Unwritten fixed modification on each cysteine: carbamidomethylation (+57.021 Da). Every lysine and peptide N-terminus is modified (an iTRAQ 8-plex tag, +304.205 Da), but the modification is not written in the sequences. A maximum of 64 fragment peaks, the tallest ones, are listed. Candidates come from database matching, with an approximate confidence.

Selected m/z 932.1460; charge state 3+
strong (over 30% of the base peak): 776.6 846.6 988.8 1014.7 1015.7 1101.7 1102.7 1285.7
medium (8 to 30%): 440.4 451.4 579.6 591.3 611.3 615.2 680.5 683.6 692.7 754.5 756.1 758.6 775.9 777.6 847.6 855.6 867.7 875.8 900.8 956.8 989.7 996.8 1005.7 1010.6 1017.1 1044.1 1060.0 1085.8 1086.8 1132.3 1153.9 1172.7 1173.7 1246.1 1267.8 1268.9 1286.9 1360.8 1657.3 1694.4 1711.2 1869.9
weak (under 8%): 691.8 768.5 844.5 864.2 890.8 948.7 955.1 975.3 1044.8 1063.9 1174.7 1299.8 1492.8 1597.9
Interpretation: AAETVPDLPSPPTEAPAPASNTSNR, 0.90
Error: +2.6 ppm
Explained intensity: 53%
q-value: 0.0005
Protein match: Target of myb1 like 2 membrane trafficking protein (Tom1l2, A0A8I5ZP70)
Location: 491-515
Precursor neutral mass: 2793.416 Da
Fragment annotation: 846.6: y8 | 1014.7: y10 | 1085.8: y11 | 1060.0: y21^2 | 776.6: b5 | 988.8: b7 | 1101.7: b8 | 1285.7: b10 | 975.3: b17^2 | 996.8: y10-H2O | 1492.8: y15-NH3 | 758.6: b5-H2O | 1267.8: b10-H2O | 855.6: b14^2 or b6-H2O | 777.6: b5 M+1 | 989.7: b7 M+1 | 1015.7: y10 M+1 | 1086.8: y11 M+1

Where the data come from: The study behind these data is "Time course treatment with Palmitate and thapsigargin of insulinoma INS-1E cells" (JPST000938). Sample: Rattus rattus. Conditions of this sample: material: INS-1E insulinoma cells; strain: INS-1E. The protein sample was treated with trypsin for digestion. Mass spectrometer LTQ Orbitrap Velos, fragmentation CID. The fragment scans are low resolution (about ±0.5 m/z).